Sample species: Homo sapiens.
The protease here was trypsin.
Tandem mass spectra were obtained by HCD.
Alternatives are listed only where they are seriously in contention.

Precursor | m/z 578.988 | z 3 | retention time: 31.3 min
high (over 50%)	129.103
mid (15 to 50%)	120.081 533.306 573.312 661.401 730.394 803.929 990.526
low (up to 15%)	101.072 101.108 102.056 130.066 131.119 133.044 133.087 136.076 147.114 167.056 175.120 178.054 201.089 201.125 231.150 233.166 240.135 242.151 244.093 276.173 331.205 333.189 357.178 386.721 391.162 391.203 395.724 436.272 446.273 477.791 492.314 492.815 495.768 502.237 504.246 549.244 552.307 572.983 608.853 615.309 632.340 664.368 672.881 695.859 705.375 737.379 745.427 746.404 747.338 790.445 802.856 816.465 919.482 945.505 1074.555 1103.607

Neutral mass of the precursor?
(m/z − 1.00728) × 3 = 1733.942 Da.

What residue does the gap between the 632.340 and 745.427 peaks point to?
The residue mass of leucine or isoleucine (L/I) is 113.084, which matches the gap of 113.087.

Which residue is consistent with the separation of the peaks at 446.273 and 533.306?
Subtraction gives 87.033, which matches the residue mass of serine (S) (87.032).

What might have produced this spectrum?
{"KFDQLLAEEKSISAR": 0.99}

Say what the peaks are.
175.120 = y1+ +R, 333.189 = y3+ +SA, 446.273 = y4+ +I, 533.306 = y5+ +S, 661.401 = y6+ +K, 331.205 = y6++, 790.445 = y7+ +E, 395.724 = y7++, 919.482 = y8+ +E, 990.526 = y9+ +A, 495.768 = y9++, 1103.607 = y10+ +L, 552.307 = y10++, 608.853 = y11++ +L, 672.881 = y12++ +Q, 730.394 = y13++ +D, 803.929 = y14++ +F, 276.173 = b2+ +KF, 391.203 = b3+ +D, 632.340 = b5+ +QL, 745.427 = b6+ +L, 816.465 = b7+ +A, 945.505 = b8+ +E, 1074.555 = b9+ +E, 386.721 = y7-H2O++, 664.368 = y12-NH3++, 502.237 = b4-NH3+, 101.108 = a1+, 572.983 = p-H2O+++, 573.312 = p-NH3+++, 201.089 = internal-AE, 201.125 = internal-SI, 242.151 = internal-QL, 244.093 = internal-DQ, 357.178 = internal-DQL, 391.162 = internal-FDQ, 504.246 = internal-FDQL, 101.072 = immonium Q, 102.056 = immonium E, 120.081 = immonium F

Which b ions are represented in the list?
b2, b3, b5, b6, b7, b8 and b9.

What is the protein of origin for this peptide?
Myosin-10 (MYH10, P35580), residues 1452 to 1466.